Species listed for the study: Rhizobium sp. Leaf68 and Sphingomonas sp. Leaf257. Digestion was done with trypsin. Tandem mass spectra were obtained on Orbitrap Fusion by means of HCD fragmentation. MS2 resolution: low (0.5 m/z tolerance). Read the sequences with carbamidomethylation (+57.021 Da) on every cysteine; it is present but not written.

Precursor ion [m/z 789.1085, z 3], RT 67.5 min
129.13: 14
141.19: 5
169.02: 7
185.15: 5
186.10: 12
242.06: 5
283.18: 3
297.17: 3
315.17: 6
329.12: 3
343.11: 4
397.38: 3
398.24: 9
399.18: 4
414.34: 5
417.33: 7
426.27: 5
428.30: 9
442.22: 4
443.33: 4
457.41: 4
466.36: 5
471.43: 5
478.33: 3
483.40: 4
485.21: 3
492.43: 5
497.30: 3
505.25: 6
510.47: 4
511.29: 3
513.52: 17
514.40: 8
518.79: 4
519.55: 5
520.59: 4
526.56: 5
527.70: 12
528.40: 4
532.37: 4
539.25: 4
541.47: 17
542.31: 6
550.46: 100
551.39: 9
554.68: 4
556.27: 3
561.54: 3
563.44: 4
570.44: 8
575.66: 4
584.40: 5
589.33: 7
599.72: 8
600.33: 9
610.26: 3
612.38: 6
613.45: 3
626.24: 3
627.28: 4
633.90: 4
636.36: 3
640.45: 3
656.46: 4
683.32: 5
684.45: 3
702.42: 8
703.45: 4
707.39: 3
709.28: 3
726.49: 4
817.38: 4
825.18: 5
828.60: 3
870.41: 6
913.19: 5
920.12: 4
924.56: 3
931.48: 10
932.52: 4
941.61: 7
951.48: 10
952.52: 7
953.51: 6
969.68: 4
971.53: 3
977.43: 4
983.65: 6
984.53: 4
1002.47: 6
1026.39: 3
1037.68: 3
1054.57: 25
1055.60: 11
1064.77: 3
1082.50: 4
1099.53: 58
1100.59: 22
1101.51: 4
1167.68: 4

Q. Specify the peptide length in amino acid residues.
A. Peptide length = 24 residues.

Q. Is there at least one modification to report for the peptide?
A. The answer is no.

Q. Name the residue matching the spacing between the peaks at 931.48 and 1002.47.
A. A residue mass of 71.04, that of alanine (A), matches the observed gap of 70.99.

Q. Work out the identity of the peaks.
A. y4+ = 417.33; y5+ +D = 532.37; y6+ +G = 589.33; y7+ +L = 702.42; y8+ +D = 817.38; y9+ +N = 931.48; y10+ +A = 1002.47; y11+ +P = 1099.53; y11++ = 550.46; y13++ +IV = 656.46; b2+ +GK = 186.10; b3+ +E = 315.17; b4+ +I = 428.30; b6+ +LA = 612.38; b7+ +N = 726.49; b9+ +SG = 870.41; b11+ +LA = 1054.57; b11++ = 527.70; b12+ +I = 1167.68; b13++ +V = 633.90; y1-H2O+ = 129.13; b3-H2O+ = 297.17; b8-H2O++ = 398.24; y7+ isotope = 703.45; y9+ isotope = 932.52; b11+ isotope = 1055.60; y11+ isotope = 1100.59

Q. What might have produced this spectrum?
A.
1. GKEILANSGLAIVPANDLGDAAKK - very strong

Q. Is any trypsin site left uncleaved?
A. 2, namely after K2 and K23.

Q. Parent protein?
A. Succinate--CoA ligase [ADP-forming] subunit beta (sucC, A0A147IW44, Sphingomonas sanguinis), residues 367 to 390 (other genes whose proteins hold it: 1).

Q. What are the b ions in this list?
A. b2, b3, b4, b6, b7, b9, b11, b12 and b13.